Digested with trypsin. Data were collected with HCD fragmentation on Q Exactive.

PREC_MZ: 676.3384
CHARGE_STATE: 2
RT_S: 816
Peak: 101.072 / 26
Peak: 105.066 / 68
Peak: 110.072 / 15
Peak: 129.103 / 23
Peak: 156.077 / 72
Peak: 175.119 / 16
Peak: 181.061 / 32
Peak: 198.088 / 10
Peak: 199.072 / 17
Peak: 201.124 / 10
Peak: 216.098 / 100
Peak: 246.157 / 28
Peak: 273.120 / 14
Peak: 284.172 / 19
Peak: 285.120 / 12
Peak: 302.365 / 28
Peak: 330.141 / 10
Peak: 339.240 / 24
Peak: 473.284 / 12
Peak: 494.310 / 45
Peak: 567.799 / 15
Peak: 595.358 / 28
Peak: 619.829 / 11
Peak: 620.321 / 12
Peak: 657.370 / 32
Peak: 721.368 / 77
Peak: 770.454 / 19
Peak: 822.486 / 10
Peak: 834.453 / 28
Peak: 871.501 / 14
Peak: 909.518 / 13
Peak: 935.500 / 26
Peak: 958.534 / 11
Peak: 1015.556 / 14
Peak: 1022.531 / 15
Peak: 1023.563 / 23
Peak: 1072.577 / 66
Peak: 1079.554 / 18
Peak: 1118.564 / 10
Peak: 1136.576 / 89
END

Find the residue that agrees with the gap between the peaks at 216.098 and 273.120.
Delta = 57.022; match: glycine (G) (residue mass 57.021).

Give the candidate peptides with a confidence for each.
- SQGGSTITM(+15.99)QVAR (prob. 0.99)

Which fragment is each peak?
101.07 (imm Q); 175.12 (y1); 198.09 (b2-H2O); 199.07 (b2-NH3); 216.10 (b2); 246.16 (y2); 273.12 (b3); 330.14 (b4); 473.28 (y4); 620.32 (y5); 657.37 (y6-CH4SO); 721.37 (y6); 770.45 (y7-CH4SO); 834.45 (y7); 871.50 (y8-CH4SO); 935.50 (y8); 958.53 (y9-CH4SO); 1015.56 (y10-CH4SO); 1022.53 (y9); 1072.58 (y11-CH4SO); 1079.55 (y10); 1118.56 (y11-H2O); 1136.58 (y11)

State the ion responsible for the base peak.
m/z 216.098 corresponds to b2, i.e. the first 2 residues (SQ), charge 1+.

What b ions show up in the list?
b2, b3 and b4.

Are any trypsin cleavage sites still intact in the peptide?
Zero missed sites.

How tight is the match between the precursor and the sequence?
By calculation the m/z is 676.3354, which means an error of +4.5 ppm.